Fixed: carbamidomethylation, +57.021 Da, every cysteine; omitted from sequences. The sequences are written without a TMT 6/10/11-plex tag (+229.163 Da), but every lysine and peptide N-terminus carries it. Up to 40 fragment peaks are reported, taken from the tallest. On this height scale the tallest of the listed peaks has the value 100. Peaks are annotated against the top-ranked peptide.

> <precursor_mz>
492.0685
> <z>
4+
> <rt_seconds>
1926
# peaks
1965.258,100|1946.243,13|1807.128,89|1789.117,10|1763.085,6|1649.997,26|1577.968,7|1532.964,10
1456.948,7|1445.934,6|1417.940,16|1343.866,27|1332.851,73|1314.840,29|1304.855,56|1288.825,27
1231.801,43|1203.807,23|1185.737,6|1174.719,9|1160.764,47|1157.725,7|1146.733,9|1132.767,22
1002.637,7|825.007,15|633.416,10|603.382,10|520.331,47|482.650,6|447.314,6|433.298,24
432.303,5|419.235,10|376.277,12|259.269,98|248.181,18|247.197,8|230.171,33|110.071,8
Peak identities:
| m/z | ion |
|---|---|
| 376.277 | y1 |
| 433.298 | y2 |
| 520.331 | y3 |
| 633.416 | y4 |
| 1160.764 | b4 |
| 1231.801 | b5 |
| 1332.851 | b6 |
| 1445.934 | b7 |
| 482.650 | b7+++ |
| 1532.964 | b8 |
| 1314.840 | b6-H2O |
| 1132.767 | a4 |
| 1203.807 | a5 |
| 1304.855 | a6 |
| 1417.940 | a7 |
| 1965.258 | parent |
| 230.171 | cleaved tag |
Leading candidate: KKSEATLSGK (0.99)
Modified residues: only the fixed ones
Calculated mass: 1964.2442 Da
Mass error: +0.4 ppm
Intensity explained: 56%
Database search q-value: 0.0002
From protein: DNA topoisomerase 4 subunit B (parE, Q59192)
Residues: 402-411
Species: Bacillus subtilis

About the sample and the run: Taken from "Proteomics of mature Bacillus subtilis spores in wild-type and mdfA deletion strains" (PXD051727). In terms of species, the sample is from Bacillus subtilis PY79. The enzyme used for digestion was trypsin. Instrument of acquisition: Orbitrap Fusion.